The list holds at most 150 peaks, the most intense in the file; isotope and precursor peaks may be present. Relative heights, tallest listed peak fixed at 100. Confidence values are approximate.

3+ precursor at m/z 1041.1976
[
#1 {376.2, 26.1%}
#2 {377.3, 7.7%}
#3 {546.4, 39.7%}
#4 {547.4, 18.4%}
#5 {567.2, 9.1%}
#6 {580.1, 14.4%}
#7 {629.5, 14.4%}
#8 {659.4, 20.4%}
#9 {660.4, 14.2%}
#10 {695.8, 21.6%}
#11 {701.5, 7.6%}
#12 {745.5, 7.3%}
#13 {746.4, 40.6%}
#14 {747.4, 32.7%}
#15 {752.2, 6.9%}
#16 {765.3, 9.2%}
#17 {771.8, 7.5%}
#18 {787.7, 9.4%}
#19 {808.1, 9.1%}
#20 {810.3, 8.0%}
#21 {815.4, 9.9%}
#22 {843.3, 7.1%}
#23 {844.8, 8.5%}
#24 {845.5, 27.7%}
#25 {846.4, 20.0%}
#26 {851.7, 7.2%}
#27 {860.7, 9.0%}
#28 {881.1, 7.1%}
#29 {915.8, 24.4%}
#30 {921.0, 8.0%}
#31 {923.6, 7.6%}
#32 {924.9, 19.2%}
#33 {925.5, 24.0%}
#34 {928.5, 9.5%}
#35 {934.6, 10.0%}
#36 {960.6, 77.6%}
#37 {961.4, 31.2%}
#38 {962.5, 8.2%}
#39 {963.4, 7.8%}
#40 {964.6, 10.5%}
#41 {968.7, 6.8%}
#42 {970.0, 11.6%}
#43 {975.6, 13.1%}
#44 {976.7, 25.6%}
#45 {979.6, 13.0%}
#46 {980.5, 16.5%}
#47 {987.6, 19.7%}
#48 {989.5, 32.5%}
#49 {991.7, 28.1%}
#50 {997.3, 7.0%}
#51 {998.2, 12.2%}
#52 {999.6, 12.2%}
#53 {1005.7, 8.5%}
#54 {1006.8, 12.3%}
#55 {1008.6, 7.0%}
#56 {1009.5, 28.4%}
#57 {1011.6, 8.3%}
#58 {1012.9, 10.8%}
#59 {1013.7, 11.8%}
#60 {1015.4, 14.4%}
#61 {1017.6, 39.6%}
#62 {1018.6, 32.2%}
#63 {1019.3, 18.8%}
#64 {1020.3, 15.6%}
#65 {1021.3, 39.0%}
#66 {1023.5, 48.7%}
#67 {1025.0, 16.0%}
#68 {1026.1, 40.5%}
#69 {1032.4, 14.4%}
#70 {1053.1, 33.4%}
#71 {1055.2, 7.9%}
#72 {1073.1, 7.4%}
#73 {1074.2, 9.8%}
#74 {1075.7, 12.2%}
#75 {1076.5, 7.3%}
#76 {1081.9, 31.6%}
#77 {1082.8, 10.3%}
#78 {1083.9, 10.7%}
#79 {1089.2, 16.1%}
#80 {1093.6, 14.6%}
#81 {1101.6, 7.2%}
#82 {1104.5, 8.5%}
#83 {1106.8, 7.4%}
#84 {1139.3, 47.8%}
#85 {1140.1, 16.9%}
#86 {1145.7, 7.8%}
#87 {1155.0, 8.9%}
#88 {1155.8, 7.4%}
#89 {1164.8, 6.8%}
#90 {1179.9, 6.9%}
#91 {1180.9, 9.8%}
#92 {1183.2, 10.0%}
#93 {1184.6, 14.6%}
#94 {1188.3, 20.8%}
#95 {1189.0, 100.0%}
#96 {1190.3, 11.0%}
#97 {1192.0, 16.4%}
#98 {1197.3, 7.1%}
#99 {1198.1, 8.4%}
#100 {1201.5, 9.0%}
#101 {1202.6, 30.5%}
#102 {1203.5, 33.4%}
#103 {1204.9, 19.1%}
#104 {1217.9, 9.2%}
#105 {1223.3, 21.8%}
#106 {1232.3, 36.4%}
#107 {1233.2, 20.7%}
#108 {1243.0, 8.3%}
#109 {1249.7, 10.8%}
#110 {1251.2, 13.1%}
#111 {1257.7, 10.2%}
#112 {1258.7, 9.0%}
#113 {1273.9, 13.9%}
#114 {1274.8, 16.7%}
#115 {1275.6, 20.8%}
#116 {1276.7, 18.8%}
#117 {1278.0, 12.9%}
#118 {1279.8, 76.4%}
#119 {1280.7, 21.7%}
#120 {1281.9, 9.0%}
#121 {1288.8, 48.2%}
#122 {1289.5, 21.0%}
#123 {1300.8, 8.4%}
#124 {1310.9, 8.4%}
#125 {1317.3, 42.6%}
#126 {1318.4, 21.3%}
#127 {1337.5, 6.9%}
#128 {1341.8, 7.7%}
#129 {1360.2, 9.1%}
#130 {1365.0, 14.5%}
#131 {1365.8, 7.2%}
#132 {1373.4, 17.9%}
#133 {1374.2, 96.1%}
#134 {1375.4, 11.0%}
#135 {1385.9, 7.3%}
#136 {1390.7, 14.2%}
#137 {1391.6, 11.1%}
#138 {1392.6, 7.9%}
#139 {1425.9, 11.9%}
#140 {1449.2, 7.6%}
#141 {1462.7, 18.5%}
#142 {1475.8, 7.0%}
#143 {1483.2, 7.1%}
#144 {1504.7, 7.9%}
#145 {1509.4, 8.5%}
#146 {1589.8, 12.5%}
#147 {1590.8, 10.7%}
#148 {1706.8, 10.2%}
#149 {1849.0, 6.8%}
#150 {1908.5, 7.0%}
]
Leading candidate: [TMT6plex]-AHEPTYFTVDC[Nethylmaleimide]TEAGQGDVSIGIK[TMT6plex]
Reliability: confident, 99%
Elemental formula: C132[13C]8H215N31[15N]2O45S; Calculated monoisotopic mass: 3120.5480 Da; Share of listed intensity explained: 34%; Bond coverage: 17 of 23; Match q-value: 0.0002; Protein match: Filamin-A (Flna, Q8BTM8); Location: 786-809; Measured neutral mass: 3120.571 Da; Stretches of unproven order: A1-E3, P4-T5, T8-V9, C11-E13
Explained peaks: 376.2 -> y1, 377.3 -> y1 isotope, 546.4 -> y3, 547.4 -> y3 isotope, 567.2 -> b3, 659.4 -> y4, 695.8 -> b10^2, 746.4 -> y5, 765.3 -> b5, 845.5 -> y6, 924.9 -> b13^2, 928.5 -> b6, 960.6 -> y7 or b14^2, 999.6 -> y8-H2O, 1017.6 -> y8, 1018.6 -> y8 isotope, 1053.1 -> b16^2, 1075.7 -> b7, 1076.5 -> b7 isotope, 1081.9 -> b17^2, 1139.3 -> b18^2, 1145.7 -> y9, 1184.6 -> y10-H2O, 1189.0 -> b19^2, 1202.6 -> y10, 1232.3 -> b20^2, 1275.6 -> b9, 1276.7 -> b9 isotope, 1288.8 -> b21^2, 1317.3 -> b22^2, 1390.7 -> b10, 1391.6 -> b10 isotope

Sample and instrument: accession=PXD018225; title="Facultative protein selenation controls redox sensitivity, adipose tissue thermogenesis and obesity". Sample species: Mus musculus. Digestion of the proteins employed trypsin. Instrument: LTQ Orbitrap Velos (fragmentation by CID). Fragment tolerance: 0.5 m/z.